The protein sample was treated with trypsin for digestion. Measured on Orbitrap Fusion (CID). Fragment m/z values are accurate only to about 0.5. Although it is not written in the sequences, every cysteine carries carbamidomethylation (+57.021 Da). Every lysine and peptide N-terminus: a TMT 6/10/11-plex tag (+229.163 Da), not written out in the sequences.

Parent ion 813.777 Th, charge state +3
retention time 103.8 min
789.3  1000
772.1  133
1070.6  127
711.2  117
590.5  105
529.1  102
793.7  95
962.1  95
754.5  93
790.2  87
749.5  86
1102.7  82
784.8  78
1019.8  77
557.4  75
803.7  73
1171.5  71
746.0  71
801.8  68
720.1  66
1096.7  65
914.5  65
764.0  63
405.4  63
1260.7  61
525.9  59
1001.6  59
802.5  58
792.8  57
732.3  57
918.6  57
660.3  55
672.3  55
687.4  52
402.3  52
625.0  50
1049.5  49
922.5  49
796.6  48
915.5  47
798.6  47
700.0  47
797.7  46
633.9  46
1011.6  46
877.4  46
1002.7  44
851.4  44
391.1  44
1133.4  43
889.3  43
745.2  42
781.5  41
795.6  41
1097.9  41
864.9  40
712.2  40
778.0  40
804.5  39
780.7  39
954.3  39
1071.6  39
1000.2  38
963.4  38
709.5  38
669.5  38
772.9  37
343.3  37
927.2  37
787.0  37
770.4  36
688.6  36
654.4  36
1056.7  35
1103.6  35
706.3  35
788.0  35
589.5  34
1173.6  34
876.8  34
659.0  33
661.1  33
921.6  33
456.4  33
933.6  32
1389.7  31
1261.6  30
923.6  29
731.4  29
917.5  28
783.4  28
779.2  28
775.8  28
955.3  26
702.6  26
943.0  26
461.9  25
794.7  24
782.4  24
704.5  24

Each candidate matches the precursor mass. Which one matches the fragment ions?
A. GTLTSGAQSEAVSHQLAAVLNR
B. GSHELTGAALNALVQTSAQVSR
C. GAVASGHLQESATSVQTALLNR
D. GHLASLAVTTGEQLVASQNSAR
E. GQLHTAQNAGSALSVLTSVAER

C, i.e. GAVASGHLQESATSVQTALLNR. Matched b and y ions by option: 6 for A, 5 for B, 22 for C, 7 for D and 5 for E.

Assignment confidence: 0.99
Labelled peaks: y3 at 402.3; b10++ at 590.5; b6 at 672.3; y6 at 687.4; b13-H2O++ at 711.2; b14-H2O++ at 754.5; y8 at 914.5; y8 isotope at 915.5; b8 at 922.5; b8 isotope at 923.6; y9 at 1001.6; y9 isotope at 1002.7; y10 at 1102.7; y10 isotope at 1103.6; y11 at 1173.6; y12 at 1260.7; y12 isotope at 1261.6; y13 at 1389.7